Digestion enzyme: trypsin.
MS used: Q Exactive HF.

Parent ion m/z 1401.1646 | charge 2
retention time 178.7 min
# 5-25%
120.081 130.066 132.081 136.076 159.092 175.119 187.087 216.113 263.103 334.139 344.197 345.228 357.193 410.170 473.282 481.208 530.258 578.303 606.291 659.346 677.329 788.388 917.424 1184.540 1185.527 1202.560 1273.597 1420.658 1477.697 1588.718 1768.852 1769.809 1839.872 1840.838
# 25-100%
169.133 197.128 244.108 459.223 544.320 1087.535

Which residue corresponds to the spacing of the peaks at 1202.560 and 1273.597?
Difference 71.037, in line with alanine (A) (residue mass 71.037).

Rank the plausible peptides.
GWLPVFDFAYQGFAN(+0.98)GLEEDAQGLR
Confidence: high
Alternatives: none close

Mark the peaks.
{"y1": 175.119, "y3": 345.228, "y4": 473.282, "y5": 544.320, "y6": 659.346, "y7": 788.388, "y8": 917.424, "y10": 1087.535, "y11": 1202.560, "y12": 1273.597, "y13": 1420.658, "y14": 1477.697, "b2": 244.108, "b3": 357.193, "y11-H2O": 1184.540, "y11-NH3": 1185.527, "y15-NH3": 1588.718, "a2": 216.113, "int PV-CO": 169.133, "int PV": 197.128, "int FD": 263.103, "int DFA": 334.139, "int PVF": 344.197, "int FDF": 410.170, "int PVFD": 459.223, "int FDFA": 481.208, "int PVFDF": 606.291, "int PVFDFA": 677.329, "imm. F": 120.081, "imm. Y": 136.076, "imm. W": 159.092}

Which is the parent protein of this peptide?
Aminotransferase (aspC, B4EVB7, Proteus mirabilis), residues 205 to 229.

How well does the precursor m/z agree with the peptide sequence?
Calc. m/z 1401.1639, error +0.5 ppm.